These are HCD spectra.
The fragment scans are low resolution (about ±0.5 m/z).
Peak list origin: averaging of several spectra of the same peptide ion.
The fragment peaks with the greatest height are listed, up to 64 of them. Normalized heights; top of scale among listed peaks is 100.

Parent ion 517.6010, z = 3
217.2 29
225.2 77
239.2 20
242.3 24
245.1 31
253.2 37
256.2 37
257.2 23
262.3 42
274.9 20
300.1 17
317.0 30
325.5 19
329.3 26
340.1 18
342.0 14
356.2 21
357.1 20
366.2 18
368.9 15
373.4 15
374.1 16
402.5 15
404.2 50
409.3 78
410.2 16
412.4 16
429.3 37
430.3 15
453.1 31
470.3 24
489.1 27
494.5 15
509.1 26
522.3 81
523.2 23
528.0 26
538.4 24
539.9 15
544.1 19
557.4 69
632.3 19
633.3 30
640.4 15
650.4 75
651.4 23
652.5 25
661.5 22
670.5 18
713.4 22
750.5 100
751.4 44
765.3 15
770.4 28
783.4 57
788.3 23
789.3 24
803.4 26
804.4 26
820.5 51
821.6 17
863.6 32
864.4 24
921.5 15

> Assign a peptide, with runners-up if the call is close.
MLEDELGIQIFSR
Assignment confidence: confident
Other candidates: none in contention

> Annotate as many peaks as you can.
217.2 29 a2
225.2 77 none
239.2 20 none
242.3 24 none
245.1 31 b2
253.2 37 none
256.2 37 none
257.2 23 none
262.3 42 y2
274.9 20 none
300.1 17 none
317.0 30 none
325.5 19 none
329.3 26 none
340.1 18 none
342.0 14 none
356.2 21 b3-H2O
357.1 20 none
366.2 18 b6^2
368.9 15 none
373.4 15 none
374.1 16 b3
402.5 15 none
404.2 50 none
409.3 78 y3
410.2 16 y3 M+1
412.4 16 none
429.3 37 none
430.3 15 none
453.1 31 none
470.3 24 none
489.1 27 b4
494.5 15 none
509.1 26 none
522.3 81 y4
523.2 23 y4 M+1
528.0 26 none
538.4 24 none
539.9 15 none
544.1 19 none
557.4 69 none
632.3 19 none
633.3 30 none
640.4 15 none
650.4 75 y5
651.4 23 y5 M+1
652.5 25 none
661.5 22 none
670.5 18 none
713.4 22 none
750.5 100 none
751.4 44 none
765.3 15 none
770.4 28 none
783.4 57 none
788.3 23 b7
789.3 24 none
803.4 26 none
804.4 26 none
820.5 51 y7
821.6 17 y7 M+1
863.6 32 none
864.4 24 none
921.5 15 none

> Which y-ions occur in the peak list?
y2, y3, y4, y5 and y7.